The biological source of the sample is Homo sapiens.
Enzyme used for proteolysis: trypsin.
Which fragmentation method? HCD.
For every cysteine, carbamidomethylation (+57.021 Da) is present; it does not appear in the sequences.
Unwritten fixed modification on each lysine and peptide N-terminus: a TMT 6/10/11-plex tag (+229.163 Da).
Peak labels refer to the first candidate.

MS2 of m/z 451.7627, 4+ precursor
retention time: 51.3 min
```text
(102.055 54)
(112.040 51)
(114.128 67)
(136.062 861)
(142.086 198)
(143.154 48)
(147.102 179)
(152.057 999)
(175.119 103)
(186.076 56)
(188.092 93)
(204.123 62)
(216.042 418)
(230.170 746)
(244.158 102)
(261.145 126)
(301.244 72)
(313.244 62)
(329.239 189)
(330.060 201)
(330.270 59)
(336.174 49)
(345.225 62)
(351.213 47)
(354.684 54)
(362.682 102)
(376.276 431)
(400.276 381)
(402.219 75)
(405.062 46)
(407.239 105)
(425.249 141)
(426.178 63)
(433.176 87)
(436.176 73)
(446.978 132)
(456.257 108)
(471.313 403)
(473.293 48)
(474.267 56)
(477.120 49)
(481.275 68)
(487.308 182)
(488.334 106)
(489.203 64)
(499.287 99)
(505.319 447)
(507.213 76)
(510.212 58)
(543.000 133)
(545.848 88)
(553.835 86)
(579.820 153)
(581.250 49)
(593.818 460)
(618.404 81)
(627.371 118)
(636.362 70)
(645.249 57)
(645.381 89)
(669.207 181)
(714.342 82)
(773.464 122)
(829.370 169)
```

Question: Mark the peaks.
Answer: [(376.276, "y1 +K"), (505.319, "y2 +E"), (618.404, "y3 +L"), (488.334, "y4 2+ +K"), (545.848, "y5 2+ +D"), (329.239, "b1 +V"), (400.276, "b2 +A"), (471.313, "b3 +A"), (714.342, "b4 +Y[+79.9663]"), (829.370, "b5 +D"), (593.818, "b6 2+ +K"), (487.308, "y2-H2O"), (244.158, "y2-H2O 2+"), (301.244, "a1"), (102.055, "imm. E"), (216.042, "imm. Y(ph)"), (230.170, "tag ion")]

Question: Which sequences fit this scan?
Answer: VAAY[+79.9663]DKLEK
Match confidence: secure

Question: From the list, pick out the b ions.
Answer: b1, b2, b3, b4, b5 and b6.

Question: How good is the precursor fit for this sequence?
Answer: Calculation gives m/z 451.7611, hence an error of +3.6 ppm.